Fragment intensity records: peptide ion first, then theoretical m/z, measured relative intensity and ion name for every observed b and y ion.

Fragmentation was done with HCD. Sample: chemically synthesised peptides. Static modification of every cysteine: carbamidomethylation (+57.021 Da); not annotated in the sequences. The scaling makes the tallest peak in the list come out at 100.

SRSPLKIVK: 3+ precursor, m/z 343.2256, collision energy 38
[147.1128,52] y1 | [166.0899,4] b3++ | [214.6162,1] b4++ | [244.1404,39] b2 | [246.1812,29] y2
[331.1725,100] b3 | [335.2057,2] b6++ | [359.2653,7] y3 | [391.7478,5] b7++ | [428.2252,4] b4
[441.2820,1] b8++ | [487.3603,3] y4 | [541.3093,22] b5 | [669.4042,17] b6 | [782.4883,1] b7

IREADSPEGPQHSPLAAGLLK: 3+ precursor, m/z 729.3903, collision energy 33
[147.1128,61] y1 | [260.1969,54] y2 | [270.1924,8] b2 | [373.2809,6] y3 | [385.1956,5] b7++
[430.3024,17] y4 | [449.7169,6] b8++ | [470.2722,6] b4 | [478.2276,12] b9++ | [501.3395,16] y5
[503.8058,17] y10++ | [526.7540,5] b10++ | [572.3766,15] y6 | [585.2991,85] b5 | [590.7833,5] b11++
[616.3615,24] y12++ | [644.8723,40] y13++ | [659.3127,50] b12++ | [672.3311,38] b6 | [685.4607,5] y7
[702.8287,85] b13++ | [751.3552,17] b14++ | [769.3839,11] b7 | [782.5134,100] y8 | [801.4359,17] y16++
[807.8972,40] b15++ | [843.4157,50] b16++ | [869.5455,66] y9 | [878.9343,16] b17++ | [898.4265,86] b8
[907.4450,97] b18++ | [955.4479,65] b9 | [963.9871,38] b19++ | [1006.6044,30] y10 | [1020.5291,10] b20++
[1180.5593,58] b11 | [1317.6182,8] b12 | [1404.6503,11] b13

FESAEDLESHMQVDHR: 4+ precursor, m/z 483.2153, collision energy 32
[156.5926,2] y2++ | [175.1190,13] y1 | [214.1060,1] y3++ | [263.6403,1] y4++ | [277.1183,23] b2
[312.1779,100] y2 | [327.6695,1] y5++ | [337.1593,1] y8+++ | [364.1503,6] b3 | [393.1898,1] y6++
[417.8681,2] y10+++ | [427.2048,9] y3 | [435.1874,3] b4 | [456.2104,1] y11+++ | [461.7192,14] y7++
[499.2247,1] y12+++ | [505.2353,22] y8++ | [526.2732,8] y4 | [551.9144,1] y14+++ | [564.2300,3] b5
[569.7565,23] y9++ | [573.2409,1] b10++ | [626.2986,16] y10++ | [654.3318,14] y5 | [679.2570,5] b6
[683.8121,22] y11++ | [748.3334,16] y12++ | [783.8519,4] y13++ | [785.3723,18] y6 | [922.4312,4] y7
[1009.4632,5] y8 | [1138.5059,1] y9

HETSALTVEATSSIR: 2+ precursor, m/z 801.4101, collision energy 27
[175.1190,8] y1 | [267.1088,100] b2 | [368.1565,21] b3 | [455.1885,4] b4 | [462.2671,3] y4
[526.2256,22] b5 | [563.3148,3] y5 | [634.3519,12] y6 | [639.3097,27] b6 | [740.3574,5] b7
[763.3945,25] y7 | [839.4258,3] b8 | [862.4629,24] y8 | [963.5106,48] y9 | [968.4683,4] b9
[1039.5055,3] b10 | [1076.5946,28] y10 | [1147.6317,14] y11 | [1234.6637,31] y12 | [1335.7114,81] y13
[1464.7540,18] y14